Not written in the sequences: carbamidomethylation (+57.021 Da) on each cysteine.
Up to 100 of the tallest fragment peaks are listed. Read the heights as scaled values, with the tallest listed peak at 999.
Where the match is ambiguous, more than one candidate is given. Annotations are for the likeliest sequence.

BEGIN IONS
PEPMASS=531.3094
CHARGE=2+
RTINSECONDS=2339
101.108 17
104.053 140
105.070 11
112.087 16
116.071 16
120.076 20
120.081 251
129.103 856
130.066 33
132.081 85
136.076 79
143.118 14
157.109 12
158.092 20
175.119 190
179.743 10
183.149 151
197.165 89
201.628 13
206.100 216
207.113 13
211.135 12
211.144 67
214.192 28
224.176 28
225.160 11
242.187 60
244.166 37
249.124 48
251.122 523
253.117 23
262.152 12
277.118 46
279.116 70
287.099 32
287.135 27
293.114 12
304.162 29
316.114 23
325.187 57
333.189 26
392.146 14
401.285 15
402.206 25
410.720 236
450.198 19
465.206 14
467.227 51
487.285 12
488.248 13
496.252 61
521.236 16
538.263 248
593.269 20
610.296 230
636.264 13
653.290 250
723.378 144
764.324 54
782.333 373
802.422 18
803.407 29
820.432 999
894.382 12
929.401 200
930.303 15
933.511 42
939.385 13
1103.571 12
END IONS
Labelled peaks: 175.119 (y1); 262.152 (y2); 333.189 (y3); 496.252 (y4); 610.296 (y5); 723.378 (y6); 820.432 (y7); 410.720 (y7 2+); 933.511 (y8); 242.187 (b2); 157.109 (y1-H2O); 158.092 (y1-NH3); 593.269 (y5-NH3); 802.422 (y7-H2O); 803.407 (y7-NH3); 402.206 (y7-NH3 2+); 224.176 (b2-H2O); 225.160 (b2-NH3); 101.108 (a1); 214.192 (a2); 325.187 (int(PLN)); 488.248 (int(PLNY)); 112.087 (immonium R-NH3); 136.076 (immonium Y)
Plausible peptides:
- KIPLNYASR [99%]
Modifications: none
Elemental formula: C48H80N14O13
Precursor mass error: +1.2 ppm
Cleavages seen: 8 of 8
Measured neutral mass: 1060.604 Da
Order not shown by the fragments: none
Likely interfering peptide: MFEDAYER/2 at m/z 530.72, with 279.116 (b2); 304.162 (y2); 467.227 (y3); 538.263 (y4); 653.290 (y5); 782.333 (y6); 929.401 (y7)

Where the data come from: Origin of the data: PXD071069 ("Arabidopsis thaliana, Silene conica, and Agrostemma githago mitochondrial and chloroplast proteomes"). Recorded for this sample: organism: Arabidopsis thaliana; strain: Col-0; material: purified chloroplasts from rosette leaves; time: about 9 weeks after sowing; medium: potting mix, short day (10 h light); extract: PreOmics iST lysis, S-trap tryptic digest. Proteins were digested with trypsin. Precursors were fragmented using HCD; instrument: Q Exactive HF.